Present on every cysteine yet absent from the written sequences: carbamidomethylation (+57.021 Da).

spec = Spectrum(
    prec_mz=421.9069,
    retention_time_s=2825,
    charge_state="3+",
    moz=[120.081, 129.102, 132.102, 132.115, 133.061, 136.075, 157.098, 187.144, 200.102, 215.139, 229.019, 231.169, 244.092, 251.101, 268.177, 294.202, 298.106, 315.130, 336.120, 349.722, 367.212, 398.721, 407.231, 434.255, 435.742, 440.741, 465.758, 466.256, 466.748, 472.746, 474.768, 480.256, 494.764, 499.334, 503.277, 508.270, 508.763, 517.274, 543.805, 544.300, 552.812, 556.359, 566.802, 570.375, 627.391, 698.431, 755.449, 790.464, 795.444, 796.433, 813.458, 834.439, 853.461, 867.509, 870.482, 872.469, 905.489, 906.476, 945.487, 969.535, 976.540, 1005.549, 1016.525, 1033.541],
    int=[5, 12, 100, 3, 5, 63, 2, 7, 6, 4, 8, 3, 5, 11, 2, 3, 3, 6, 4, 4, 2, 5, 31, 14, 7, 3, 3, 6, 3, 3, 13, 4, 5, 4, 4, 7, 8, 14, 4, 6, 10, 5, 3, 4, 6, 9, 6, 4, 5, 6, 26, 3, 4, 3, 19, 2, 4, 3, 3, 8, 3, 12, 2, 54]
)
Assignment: KRTIAQDYGVL
P(correct): 95%
Other contenders: n/a
PTMs: none
Formula: C56H94N16O17
Calculated mass: 1262.6983 Da
Precursor mass error: +0.5 ppm
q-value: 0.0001
Protein: Peroxiredoxin-1 (PRDX1, Q06830)
Species: Homo sapiens
Matched peaks:
mz,ion
132.102,y1
136.075,imm Y
1033.541,b9
407.231,b7++
813.458,b7
517.274,b9++
1005.549,a9
129.102,int GV-CO
698.431,b6
508.763,b9-NH3++
187.144,int TI-CO
508.270,b9-H2O++
315.130,int AQD
200.102,int AQ
796.433,b7-NH3
795.444,b7-H2O
398.721,b7-NH3++
244.092,int QD
349.722,b6++
215.139,int TI
570.375,b5
336.120,int DYG
499.334,b4
480.256,b8-NH3++
566.802,b10++
231.169,y2
1016.525,b9-NH3
268.177,b2-NH3
157.098,int GV

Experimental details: The analysed material came from Homo sapiens. Sample details: material: frontal cortex; clinical group: Alzheimer's disease. Protease used: Lys-N. How were the spectra acquired? On Orbitrap Eclipse, using HCD.